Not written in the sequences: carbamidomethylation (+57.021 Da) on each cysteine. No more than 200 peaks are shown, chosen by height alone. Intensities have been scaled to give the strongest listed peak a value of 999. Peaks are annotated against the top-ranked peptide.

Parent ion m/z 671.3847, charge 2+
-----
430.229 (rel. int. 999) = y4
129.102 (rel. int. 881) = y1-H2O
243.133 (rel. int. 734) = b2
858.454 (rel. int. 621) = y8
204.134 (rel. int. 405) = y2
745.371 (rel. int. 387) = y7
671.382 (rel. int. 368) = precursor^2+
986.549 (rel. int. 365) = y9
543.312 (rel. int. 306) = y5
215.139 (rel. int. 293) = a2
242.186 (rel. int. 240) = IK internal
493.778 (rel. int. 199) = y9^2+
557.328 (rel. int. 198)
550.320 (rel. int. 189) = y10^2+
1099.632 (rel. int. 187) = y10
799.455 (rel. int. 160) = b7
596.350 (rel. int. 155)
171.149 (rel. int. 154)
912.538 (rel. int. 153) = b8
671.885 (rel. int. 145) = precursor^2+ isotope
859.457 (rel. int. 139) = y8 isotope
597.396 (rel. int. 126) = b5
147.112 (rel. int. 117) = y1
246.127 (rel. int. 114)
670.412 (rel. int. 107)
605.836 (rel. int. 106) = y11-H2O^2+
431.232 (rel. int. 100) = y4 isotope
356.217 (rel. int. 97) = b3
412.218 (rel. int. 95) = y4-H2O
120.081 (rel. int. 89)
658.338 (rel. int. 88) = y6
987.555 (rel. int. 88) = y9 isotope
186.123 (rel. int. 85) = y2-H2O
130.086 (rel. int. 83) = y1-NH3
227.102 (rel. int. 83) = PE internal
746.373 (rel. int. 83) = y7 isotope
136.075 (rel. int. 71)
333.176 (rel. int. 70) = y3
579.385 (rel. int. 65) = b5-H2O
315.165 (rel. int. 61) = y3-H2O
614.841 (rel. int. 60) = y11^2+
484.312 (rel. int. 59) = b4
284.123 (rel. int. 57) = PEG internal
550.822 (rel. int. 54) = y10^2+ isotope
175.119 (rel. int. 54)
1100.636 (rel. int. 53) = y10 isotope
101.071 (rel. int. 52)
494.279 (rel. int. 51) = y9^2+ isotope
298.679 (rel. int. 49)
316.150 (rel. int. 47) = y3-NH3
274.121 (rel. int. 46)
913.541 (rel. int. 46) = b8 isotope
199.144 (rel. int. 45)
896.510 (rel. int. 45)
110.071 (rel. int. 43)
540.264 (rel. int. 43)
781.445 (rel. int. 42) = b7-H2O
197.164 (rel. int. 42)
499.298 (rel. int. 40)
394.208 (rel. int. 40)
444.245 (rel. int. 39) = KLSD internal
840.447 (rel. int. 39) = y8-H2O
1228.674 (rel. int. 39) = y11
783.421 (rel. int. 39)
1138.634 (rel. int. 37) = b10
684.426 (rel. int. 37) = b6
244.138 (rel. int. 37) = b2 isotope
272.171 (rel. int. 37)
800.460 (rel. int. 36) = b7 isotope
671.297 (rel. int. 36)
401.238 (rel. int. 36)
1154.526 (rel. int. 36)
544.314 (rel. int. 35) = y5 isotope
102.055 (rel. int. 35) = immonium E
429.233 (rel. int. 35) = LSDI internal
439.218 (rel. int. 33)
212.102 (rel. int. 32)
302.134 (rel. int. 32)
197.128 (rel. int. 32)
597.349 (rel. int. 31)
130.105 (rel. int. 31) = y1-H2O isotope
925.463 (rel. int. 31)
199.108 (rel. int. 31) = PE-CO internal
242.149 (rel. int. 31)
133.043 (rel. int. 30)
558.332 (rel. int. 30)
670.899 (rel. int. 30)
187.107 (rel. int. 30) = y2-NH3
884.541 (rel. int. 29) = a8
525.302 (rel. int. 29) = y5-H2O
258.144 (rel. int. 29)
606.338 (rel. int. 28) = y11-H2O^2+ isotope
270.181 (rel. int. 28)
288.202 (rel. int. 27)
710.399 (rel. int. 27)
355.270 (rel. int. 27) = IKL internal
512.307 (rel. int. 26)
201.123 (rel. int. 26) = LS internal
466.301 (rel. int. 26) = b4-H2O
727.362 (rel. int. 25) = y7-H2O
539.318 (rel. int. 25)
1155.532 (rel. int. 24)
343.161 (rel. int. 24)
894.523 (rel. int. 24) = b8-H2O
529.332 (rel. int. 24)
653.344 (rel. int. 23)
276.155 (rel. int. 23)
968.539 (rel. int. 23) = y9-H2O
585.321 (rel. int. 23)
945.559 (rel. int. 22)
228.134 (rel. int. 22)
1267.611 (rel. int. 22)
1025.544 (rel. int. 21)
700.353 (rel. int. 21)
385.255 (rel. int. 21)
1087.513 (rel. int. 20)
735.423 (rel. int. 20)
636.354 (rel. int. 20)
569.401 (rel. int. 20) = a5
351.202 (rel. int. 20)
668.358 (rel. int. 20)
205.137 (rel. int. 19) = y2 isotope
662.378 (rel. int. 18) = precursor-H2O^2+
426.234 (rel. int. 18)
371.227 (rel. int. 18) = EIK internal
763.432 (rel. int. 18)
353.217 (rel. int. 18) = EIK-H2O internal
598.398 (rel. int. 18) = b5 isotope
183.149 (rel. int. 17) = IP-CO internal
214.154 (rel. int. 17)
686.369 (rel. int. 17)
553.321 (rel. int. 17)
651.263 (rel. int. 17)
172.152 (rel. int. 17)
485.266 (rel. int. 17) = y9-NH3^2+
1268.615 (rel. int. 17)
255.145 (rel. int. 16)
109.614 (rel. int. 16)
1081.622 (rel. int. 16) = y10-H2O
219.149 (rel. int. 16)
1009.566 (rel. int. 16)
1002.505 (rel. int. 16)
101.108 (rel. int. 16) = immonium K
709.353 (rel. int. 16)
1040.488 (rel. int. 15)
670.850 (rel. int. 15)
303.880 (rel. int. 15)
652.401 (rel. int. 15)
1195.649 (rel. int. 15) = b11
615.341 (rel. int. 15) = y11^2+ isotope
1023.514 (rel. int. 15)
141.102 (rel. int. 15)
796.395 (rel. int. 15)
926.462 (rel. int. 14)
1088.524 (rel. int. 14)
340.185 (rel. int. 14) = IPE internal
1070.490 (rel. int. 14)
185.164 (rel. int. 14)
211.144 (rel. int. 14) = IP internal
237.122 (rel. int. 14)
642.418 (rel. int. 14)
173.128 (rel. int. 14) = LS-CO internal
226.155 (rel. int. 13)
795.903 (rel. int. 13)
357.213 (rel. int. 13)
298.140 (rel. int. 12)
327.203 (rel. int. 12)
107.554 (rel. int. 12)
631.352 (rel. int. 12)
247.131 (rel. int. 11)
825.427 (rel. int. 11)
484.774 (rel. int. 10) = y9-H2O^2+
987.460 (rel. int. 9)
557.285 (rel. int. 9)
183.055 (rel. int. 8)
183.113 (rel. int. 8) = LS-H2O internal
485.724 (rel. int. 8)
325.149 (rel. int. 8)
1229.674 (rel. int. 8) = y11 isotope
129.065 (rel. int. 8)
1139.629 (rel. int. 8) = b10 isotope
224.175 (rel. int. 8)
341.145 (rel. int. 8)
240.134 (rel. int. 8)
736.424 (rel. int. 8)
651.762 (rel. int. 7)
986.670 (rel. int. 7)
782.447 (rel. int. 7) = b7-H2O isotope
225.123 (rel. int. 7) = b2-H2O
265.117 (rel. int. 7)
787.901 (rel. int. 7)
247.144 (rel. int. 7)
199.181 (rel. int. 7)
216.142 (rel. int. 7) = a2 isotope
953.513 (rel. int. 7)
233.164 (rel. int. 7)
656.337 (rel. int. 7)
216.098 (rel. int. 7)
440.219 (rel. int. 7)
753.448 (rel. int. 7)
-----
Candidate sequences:
1) IEIKLSDIPEGK (confidence 99%)
Mods: none | Precursor error: -0.2 ppm | Share of listed intensity explained: 75% | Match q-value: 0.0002 | Precursor neutral mass: 1340.755 Da | Order taken from the database: none

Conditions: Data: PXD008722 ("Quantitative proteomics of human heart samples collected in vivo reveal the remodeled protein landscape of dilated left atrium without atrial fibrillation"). The sample derives from Homo sapiens. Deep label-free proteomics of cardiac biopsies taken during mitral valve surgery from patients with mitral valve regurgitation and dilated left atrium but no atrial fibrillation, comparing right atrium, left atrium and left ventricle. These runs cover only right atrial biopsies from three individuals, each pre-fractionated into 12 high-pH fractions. Sample details: material: right atrium biopsy; clinical group: mitral valve regurgitation; fraction: 12. Cleaved with trypsin. Tandem mass spectra were obtained on Q Exactive by means of HCD fragmentation.